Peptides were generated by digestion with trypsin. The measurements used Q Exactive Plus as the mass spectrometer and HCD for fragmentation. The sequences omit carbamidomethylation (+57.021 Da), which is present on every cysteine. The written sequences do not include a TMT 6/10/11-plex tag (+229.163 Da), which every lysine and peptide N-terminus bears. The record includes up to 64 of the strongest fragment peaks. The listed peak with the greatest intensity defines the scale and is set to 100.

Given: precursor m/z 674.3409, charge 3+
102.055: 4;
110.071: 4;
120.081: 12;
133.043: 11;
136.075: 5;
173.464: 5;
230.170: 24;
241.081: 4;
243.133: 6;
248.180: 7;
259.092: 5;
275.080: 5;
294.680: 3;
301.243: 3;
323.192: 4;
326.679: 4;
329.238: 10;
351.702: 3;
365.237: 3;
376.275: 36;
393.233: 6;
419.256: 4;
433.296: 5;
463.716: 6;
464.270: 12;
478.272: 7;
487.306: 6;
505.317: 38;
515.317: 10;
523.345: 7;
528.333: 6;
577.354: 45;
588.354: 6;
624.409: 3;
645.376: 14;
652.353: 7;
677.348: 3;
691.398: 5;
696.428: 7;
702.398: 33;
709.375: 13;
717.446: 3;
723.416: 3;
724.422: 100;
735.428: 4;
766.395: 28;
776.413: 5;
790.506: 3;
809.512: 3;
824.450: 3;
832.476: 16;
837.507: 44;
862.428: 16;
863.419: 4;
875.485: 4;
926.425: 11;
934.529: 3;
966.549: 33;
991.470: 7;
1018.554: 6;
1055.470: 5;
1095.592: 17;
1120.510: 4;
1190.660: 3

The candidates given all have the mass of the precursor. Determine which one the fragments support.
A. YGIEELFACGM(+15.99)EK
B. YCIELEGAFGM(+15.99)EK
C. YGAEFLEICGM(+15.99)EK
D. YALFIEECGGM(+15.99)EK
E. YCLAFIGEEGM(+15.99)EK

Option: D; peptide: YALFIEECGGM(+15.99)EK.

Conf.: confident
Peak labels:
102.055	E immonium
120.081	F immonium
133.043	C(cam) immonium
136.075	Y immonium
230.170	intact tag
241.081	int(EE-18)
243.133	int(IE)
259.092	int(EE)
275.080	int(CGG)
294.680	y3-64^2+
326.679	y3^2+
365.237	a1
376.275	y1
393.233	b1
463.716	y6^2+
464.270	b2
487.306	y2-18
505.317	y2
577.354	b3
588.354	y3-64
645.376	y4-64
652.353	y3
696.428	a4
702.398	y5-64
709.375	y4
724.422	b4
766.395	y5
809.512	a5
837.507	b5
862.428	y6-64
926.425	y6
966.549	b6
991.470	y7-64
1055.470	y7
1095.592	b7
1120.510	y8-64